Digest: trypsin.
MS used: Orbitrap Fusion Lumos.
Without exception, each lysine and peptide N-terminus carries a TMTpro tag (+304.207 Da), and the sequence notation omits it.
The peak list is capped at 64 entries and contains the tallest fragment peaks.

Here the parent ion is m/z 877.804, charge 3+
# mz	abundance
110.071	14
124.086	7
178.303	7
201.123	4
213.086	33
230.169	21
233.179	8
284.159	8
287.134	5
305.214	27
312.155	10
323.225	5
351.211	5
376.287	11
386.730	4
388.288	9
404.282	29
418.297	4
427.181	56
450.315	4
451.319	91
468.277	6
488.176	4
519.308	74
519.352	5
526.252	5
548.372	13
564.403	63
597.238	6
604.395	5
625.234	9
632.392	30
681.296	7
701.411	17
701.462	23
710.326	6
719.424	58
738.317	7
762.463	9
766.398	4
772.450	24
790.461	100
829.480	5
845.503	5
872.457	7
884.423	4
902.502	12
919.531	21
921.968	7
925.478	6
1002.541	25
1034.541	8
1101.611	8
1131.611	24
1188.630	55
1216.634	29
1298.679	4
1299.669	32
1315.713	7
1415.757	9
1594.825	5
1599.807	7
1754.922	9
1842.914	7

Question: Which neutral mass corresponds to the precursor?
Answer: (m/z − 1.00728) × 3 = 2630.390 Da.

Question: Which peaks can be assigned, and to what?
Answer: 110.071: H immonium; 201.123: int IS; 213.086: int PD; 305.214: whole tag; 312.155: int PDV; 376.287: a1; 404.282: b1; 427.181: int PDVD; 451.319: y1; 488.176: int GPDW(+31.99); 519.308: b2; 526.252: int PDVDV; 564.403: y2; 604.395: a3; 632.392: b3; 681.296: int PDW(+31.99)HL; 701.411: b4-H2O; 701.462: y3; 719.424: b4; 762.463: a5; 772.450: b5-H2O; 790.461: b5; 902.502: y4-NH3; 919.531: y4; 1002.541: b7; 1101.611: b8; 1131.611: y6; 1188.630: y7; 1216.634: b9; 1298.679: y8-H2O; 1299.669: y8-NH3; 1315.713: b10; 1415.757: y9

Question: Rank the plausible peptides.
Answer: VDISAPDVDVQGPDW(+31.99)HLK
Est. probability: 0.90

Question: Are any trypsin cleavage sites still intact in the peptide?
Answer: No missed sites.

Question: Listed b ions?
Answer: b1, b2, b3, b4, b5, b7, b8, b9 and b10.

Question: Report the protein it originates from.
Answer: AHNAK nucleoprotein (Ahnak, E9Q616), residues 1235 to 1252.